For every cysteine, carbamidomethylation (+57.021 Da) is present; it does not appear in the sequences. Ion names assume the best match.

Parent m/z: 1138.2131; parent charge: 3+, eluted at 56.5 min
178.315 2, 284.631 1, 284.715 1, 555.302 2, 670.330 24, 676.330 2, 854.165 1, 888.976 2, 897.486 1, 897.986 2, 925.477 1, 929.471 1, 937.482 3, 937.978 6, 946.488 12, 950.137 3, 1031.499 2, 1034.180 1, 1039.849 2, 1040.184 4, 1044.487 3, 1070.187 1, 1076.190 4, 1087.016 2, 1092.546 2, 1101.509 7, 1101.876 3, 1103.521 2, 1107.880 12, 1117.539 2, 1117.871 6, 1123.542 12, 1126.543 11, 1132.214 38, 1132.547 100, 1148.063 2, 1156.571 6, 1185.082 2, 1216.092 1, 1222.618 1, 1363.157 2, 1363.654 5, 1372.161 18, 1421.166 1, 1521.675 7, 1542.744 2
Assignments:
1044.49	y9
1101.51	y10 +G
1521.68	y13 +YQE
1031.50	y17 2+
1372.16	y23 2+
555.30	b5
670.33	b6 +D
1222.62	b11
676.33	b12 2+ +E
888.98	b15 2+ +RRL
946.49	b16 2+ +D
1156.57	b19 2+ +YQE
1185.08	b20 2+ +G
1087.02	y18-H2O 2+
1216.09	y20-NH3 2+
1363.16	y23-H2O 2+
1363.65	y23-NH3 2+
1421.17	y24-NH3 2+
937.48	b16-H2O 2+
937.98	b16-NH3 2+
1148.06	b19-NH3 2+
1132.21	parent-H2O 3+
1132.55	parent-NH3 3+
Peptide candidates:
1. RVQGNDHSATRERRLDYQEGPPGVEISCW, probability 90%
Mods: only the fixed ones | Mass error: +1.4 ppm | Bond coverage: 8 of 28 | Protein: Inter-alpha-trypsin inhibitor heavy chain H4 (ITIH4, Q14624) | Residues: 898-926 | Residues whose order the peaks leave open: R1-N5, H7-R11, R13-L15, Y17-E19, P21-W29

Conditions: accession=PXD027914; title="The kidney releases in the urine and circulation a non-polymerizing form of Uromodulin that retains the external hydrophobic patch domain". The sample comes from Homo sapiens. Digestion of the proteins employed chymotrypsin. Frag. method: HCD.